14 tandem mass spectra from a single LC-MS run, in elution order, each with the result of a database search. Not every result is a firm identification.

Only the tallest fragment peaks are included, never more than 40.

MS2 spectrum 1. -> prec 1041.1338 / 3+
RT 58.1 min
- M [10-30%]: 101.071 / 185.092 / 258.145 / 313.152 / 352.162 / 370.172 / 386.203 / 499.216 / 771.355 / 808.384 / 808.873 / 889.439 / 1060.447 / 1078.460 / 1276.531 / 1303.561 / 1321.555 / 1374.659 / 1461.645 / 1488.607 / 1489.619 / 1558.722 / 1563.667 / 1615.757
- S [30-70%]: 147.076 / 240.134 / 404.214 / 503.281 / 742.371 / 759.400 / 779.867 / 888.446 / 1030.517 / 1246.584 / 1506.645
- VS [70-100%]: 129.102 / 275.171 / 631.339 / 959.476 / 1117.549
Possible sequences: {"ETPWH(cam)GQGQDQGQGPSQESAAEQGAVEKQ": "50%", "E(cam)TPWHGQGQDQGQGPSQESAAEQGAVEKQ": "15%"}
The doubt is over which residue is modified.
Peak labels, assuming the first: 101.071 imm. Q, 147.076 y1, 185.092 int PS, 258.145 y2-NH3, 275.171 y2, 313.152 int PSQ, 370.172 int QGPS, 386.203 y3-H2O, 404.214 y3, 503.281 y4, 631.339 y6, 742.371 y7-NH3, 759.400 y7, 771.355 y15-NH3^2, 779.867 y15^2, 808.384 y16^2, 888.446 y8, 959.476 y9, 1030.517 y10, 1060.447 b9-H2O, 1078.460 b9, 1117.549 y11, 1246.584 y12, 1303.561 b11-H2O, 1321.555 b11, 1374.659 y13, 1488.607 b13-H2O, 1489.619 b13-NH3, 1506.645 b13, 1558.722 y15, 1563.667 b14, 1615.757 y16

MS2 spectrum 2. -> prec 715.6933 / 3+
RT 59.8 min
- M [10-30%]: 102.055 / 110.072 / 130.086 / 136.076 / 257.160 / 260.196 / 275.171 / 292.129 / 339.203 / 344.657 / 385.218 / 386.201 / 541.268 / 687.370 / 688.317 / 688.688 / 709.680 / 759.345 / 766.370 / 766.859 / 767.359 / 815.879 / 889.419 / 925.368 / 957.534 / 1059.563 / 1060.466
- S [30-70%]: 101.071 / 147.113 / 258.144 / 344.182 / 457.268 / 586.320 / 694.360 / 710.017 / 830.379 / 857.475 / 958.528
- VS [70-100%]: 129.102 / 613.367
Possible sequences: {"(fo)-IRDQM(ox)AATEQDKTPLQQK": "85%"}
Calculated monoisotopic mass: 2144.0532 Da
Species: Mus musculus
Peak labels: 101.071 imm. Q, 102.055 imm. E, 129.102 y1-H2O, 130.086 y1-NH3, 147.113 y1, 257.160 y2-H2O, 258.144 y2-NH3, 275.171 y2, 339.203 int PLQ, 344.657 b5^2, 385.218 a3, 386.201 y3-NH3, 541.268 b4, 613.367 y5, 688.317 b5, 694.360 prec-CH4SO^3, 709.680 prec-H2O^3, 710.017 prec-NH3^3, 759.345 b6, 766.859 b13^2, 767.359 b13^2 isotope, 830.379 b7, 957.534 y8, 1060.466 b9

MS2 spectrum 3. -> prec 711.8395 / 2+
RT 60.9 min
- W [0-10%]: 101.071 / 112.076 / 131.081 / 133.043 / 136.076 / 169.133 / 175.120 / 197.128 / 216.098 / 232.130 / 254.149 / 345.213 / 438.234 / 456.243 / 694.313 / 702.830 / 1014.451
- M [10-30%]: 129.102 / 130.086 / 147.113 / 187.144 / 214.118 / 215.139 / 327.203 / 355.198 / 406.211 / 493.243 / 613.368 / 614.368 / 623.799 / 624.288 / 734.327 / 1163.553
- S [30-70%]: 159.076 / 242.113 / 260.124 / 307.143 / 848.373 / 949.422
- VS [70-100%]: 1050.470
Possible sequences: unknown

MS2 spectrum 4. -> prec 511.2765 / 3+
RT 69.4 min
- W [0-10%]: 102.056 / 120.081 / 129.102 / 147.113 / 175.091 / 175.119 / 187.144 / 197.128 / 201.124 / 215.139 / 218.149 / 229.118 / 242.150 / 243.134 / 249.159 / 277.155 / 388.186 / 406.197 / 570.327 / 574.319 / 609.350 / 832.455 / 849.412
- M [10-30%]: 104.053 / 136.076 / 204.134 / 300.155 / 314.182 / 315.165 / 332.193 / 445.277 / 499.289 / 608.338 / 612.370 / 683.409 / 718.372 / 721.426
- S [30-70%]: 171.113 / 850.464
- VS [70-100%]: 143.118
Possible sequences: {"KAEIGIAMGSGT(fo)AVAK": "35%"}
Peak labels: 102.056 imm. E, 104.053 imm. M, 129.102 y1-H2O, 147.113 y1, 201.124 y2-NH3, 218.149 y2, 499.289 b5, 574.319 y6, 612.370 b6, 683.409 b7, 718.372 y8, 849.412 y9

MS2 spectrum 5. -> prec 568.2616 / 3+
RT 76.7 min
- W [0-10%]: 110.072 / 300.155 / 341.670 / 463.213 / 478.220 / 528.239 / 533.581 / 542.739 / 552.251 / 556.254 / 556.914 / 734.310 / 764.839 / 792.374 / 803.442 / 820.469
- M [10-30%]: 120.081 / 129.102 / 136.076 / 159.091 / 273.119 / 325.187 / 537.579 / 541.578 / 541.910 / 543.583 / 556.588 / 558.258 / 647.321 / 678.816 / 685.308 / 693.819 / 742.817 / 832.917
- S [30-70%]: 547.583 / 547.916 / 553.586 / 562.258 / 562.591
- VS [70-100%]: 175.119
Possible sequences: none found

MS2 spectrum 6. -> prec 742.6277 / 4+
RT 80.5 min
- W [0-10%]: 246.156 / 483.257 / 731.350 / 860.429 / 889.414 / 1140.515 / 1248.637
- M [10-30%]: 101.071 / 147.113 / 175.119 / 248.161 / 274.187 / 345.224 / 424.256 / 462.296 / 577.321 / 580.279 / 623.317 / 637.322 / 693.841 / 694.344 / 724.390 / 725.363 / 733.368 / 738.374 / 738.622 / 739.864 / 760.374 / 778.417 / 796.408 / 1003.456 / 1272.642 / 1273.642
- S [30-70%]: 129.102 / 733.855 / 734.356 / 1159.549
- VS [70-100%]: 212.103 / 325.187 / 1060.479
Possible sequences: {"KALQEAHQQTLDDLQAEEDKVN(deam)TLTK": "90%"}
Calculated monoisotopic mass: 2966.4833 Da
Peak labels: 101.071 imm. Q, 129.102 y1-H2O, 147.113 y1, 248.161 y2, 424.256 b4-NH3, 462.296 y4, 577.321 y5, 731.350 b13-NH3^2, 738.374 prec-NH3^4, 738.622 prec-NH3^4 isotope, 739.864 b13^2, 778.417 b7, 796.408 b14^2, 860.429 b15^2, 1248.637 y11

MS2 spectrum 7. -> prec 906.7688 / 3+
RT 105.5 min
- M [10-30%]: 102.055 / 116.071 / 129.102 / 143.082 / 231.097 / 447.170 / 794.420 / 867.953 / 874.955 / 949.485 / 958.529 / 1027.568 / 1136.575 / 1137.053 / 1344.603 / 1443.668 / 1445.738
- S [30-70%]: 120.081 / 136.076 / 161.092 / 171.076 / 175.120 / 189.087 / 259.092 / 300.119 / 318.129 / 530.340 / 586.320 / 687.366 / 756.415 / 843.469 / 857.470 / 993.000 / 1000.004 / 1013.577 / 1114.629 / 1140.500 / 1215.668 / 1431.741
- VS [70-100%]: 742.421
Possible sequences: unassigned

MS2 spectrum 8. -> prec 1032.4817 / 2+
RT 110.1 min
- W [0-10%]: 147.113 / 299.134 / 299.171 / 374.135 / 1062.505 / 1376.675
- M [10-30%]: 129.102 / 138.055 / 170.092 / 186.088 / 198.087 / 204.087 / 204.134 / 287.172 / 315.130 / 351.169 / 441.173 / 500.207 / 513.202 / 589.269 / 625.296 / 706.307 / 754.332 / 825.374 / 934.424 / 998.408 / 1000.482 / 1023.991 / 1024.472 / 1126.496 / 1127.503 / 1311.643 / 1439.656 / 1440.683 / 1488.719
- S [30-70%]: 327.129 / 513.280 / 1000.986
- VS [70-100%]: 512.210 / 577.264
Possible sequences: no peptide assigned

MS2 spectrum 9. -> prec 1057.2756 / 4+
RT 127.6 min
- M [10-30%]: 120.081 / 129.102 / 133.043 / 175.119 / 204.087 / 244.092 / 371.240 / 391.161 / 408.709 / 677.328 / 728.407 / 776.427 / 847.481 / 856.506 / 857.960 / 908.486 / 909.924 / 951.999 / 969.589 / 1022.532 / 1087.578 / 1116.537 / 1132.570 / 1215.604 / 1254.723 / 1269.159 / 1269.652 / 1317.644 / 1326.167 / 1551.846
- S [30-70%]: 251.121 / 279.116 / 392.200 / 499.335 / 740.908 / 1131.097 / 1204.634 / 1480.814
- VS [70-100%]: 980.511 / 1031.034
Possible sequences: {"MFIIDKVD(-h2o)GDVC(cam)SLNEFSITGSTYAPEGEVLKNDKPVR": "35%", "MFIIDKVDGD(-h2o)VC(cam)SLNEFSITGSTYAPEGEVLKNDKPVR": "35%", "MFIID(-h2o)KVDGDVC(cam)SLNEFSITGSTYAPEGEVLKNDKPVR": "15%"}
The doubt is over which residue is modified.
Species: Mus musculus
Peak labels, assuming the first: 120.081 imm. F, 133.043 imm. C(cam), 175.119 y1, 244.092 int NE, 251.121 a2, 279.116 b2, 371.240 y3, 391.161 int NEF, 392.200 b3, 499.335 y4, 728.407 y6, 740.908 y13^2, 776.427 y14^2, 847.481 b7, 856.506 y7, 857.960 y15^2, 908.486 y16^2, 909.924 b16^2, 951.999 y17^2, 969.589 y8, 980.511 y18^2, 1022.532 y19-NH3^2, 1031.034 y19^2, 1087.578 y20^2, 1116.537 b10, 1131.097 y21^2, 1204.634 y22^2, 1215.604 b11, 1254.723 y11, 1269.159 y23^2, 1269.652 y23^2 isotope, 1317.644 y24-NH3^2, 1326.167 y24^2, 1480.814 y13, 1551.846 y14

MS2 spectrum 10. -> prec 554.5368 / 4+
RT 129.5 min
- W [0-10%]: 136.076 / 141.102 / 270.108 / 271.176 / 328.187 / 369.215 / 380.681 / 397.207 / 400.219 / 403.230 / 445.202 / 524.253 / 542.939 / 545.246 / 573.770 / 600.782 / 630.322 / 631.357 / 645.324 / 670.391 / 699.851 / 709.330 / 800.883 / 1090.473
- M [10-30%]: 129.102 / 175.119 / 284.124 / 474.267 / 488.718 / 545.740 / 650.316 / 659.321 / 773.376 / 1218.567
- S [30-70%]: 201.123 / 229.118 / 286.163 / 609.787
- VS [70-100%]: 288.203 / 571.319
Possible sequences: {"DIVPGDIVEVAVGDKVPADIR plus a calcium ion in place of two protons (+37.947 Da), site not determined": "20%", "DIVPGDIVEVAVGDKVPADLR plus a calcium ion in place of two protons (+37.947 Da), site not determined": "20%"}
I/L variants: identical fragment masses.
Peak labels, assuming the first: 175.119 y1, 201.123 a2, 229.118 b2, 271.176 y2-NH3, 284.124 int PAD, 286.163 y5^2, 288.203 y2, 328.187 b3, 397.207 int PADI, 400.219 int VGDK, 403.230 y3, 474.267 y4, 571.319 y5, 670.391 y6, 773.376 b15^2

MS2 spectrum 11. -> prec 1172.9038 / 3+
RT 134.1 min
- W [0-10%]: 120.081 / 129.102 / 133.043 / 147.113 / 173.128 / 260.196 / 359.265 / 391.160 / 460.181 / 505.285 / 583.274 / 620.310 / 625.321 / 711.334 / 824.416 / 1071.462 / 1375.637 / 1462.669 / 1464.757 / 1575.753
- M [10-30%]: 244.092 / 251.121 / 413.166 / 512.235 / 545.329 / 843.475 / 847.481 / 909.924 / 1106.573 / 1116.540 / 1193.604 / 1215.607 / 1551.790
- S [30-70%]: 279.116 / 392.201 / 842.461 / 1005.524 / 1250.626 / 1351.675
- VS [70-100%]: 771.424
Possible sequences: {"MFIIDKVD(-h2o)GDVC(cam)SLNEFSITGSTYAPEGEVLK": "45%", "MFIIDKVDGD(-h2o)VC(cam)SLNEFSITGSTYAPEGEVLK": "45%"}
The doubt is over which residue is modified.
Species: Mus musculus
Peak labels, assuming the first: 120.081 imm. F, 129.102 y1-H2O, 133.043 imm. C(cam), 147.113 y1, 244.092 int NE, 251.121 a2, 260.196 y2, 279.116 b2, 359.265 y3, 391.160 int NEF, 392.201 b3, 413.166 int PEGE, 505.285 b4, 512.235 int PEGEV, 545.329 y5, 620.310 b5, 625.321 int PEGEVL, 771.424 y7, 842.461 y8, 847.481 b7, 909.924 b16^2, 1005.524 y9, 1106.573 y10, 1116.540 b10, 1193.604 y11, 1215.607 b11, 1250.626 y12, 1351.675 y13, 1375.637 b12, 1462.669 b13, 1464.757 y14, 1551.790 y15, 1575.753 b14

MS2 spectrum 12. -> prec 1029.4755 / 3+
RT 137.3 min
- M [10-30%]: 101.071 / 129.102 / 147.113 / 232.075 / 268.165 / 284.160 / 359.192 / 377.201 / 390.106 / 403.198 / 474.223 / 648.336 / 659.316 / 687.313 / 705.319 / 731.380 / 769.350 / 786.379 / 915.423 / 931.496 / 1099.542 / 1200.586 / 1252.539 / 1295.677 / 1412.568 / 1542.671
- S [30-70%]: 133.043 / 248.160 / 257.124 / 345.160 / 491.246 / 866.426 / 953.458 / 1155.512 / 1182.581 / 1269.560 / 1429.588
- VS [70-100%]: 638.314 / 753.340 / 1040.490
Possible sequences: {"AGQYD(-h2o)GLVELATIC(cam)ALC(cam)NDSSLDFNETK": "60%", "AGQYDGLVE(-h2o)LATIC(cam)ALC(cam)NDSSLDFNETK": "10%"}
The doubt is over which residue is modified.
Peak labels, assuming the first: 101.071 a2, 129.102 y1-H2O, 133.043 imm. C(cam), 147.113 y1, 232.075 int C(cam)A, 248.160 y2, 257.124 b3, 345.160 int IC(cam)A, 359.192 y3-H2O, 377.201 y3, 390.106 int C(cam)ND, 474.223 y4-NH3, 491.246 y4, 638.314 y5, 659.316 a7, 687.313 b7, 753.340 y6, 769.350 b8-NH3, 786.379 b8, 866.426 y7, 915.423 b9, 953.458 y8, 1040.490 y9, 1099.542 b11, 1155.512 y10, 1182.581 b12-H2O, 1200.586 b12, 1252.539 y11-NH3, 1269.560 y11, 1412.568 y12-NH3, 1429.588 y12, 1542.671 y13

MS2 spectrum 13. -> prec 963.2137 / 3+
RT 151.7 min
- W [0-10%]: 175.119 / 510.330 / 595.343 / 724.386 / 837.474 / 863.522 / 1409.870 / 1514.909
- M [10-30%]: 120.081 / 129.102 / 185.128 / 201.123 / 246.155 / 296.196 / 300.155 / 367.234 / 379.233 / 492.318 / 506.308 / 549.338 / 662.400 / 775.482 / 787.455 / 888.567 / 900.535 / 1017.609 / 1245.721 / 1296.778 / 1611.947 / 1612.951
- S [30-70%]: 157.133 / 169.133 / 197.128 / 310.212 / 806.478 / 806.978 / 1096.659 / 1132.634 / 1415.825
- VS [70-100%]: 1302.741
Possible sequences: {"ALDFTQW(diox)LMVLKISLPVIGLDELLK": "20%", "ALDFTQWLM(diox)VLKISLPVIGLDELLK": "15%"}
The doubt is over which residue is modified.
Peak labels, assuming the first: 120.081 imm. F, 129.102 y1-H2O, 157.133 a2, 185.128 b2, 300.155 b3, 310.212 int LPV, 367.234 int PVIG, 595.343 int PVIGLD, 787.455 y7, 900.535 y8, 1096.659 y10, 1296.778 y12, 1409.870 y13

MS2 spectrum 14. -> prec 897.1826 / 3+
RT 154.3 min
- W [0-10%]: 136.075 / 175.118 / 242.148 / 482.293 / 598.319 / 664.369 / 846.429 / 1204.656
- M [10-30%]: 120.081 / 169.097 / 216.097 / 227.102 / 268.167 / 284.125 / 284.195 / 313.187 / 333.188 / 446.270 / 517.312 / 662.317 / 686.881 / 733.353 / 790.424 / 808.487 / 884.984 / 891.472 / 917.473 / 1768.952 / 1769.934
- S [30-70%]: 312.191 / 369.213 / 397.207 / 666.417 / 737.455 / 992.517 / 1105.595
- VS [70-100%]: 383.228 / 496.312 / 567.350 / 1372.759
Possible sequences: {"(fo)-IAVALAVAAIPEGLPAVITTC(cam)LALGTR": "90%"}
Calculated monoisotopic mass: 2688.5248 Da
Peak labels: 169.097 int PA, 175.118 y1, 227.102 int PE, 242.148 int AVA, 268.167 int GLP, 284.125 int PEG, 284.195 a3, 312.191 b3, 313.187 int AVAA, 333.188 y3, 383.228 b4, 397.207 int IPEG, 446.270 y4, 482.293 int PAVIT, 496.312 b5, 517.312 y5, 567.350 b6, 666.417 b7, 686.881 y13^2, 737.455 b8, 790.424 y7, 808.487 b9, 884.984 y17^2, 891.472 y8, 992.517 y9, 1105.595 y10, 1372.759 y13, 1768.952 y17

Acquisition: Sample from Mus musculus. Conditions of this sample: genotype: wild type; material: skeletal muscle; extract: integral membrane fraction (carbonate-extracted); time: adult. The proteins were cleaved with trypsin.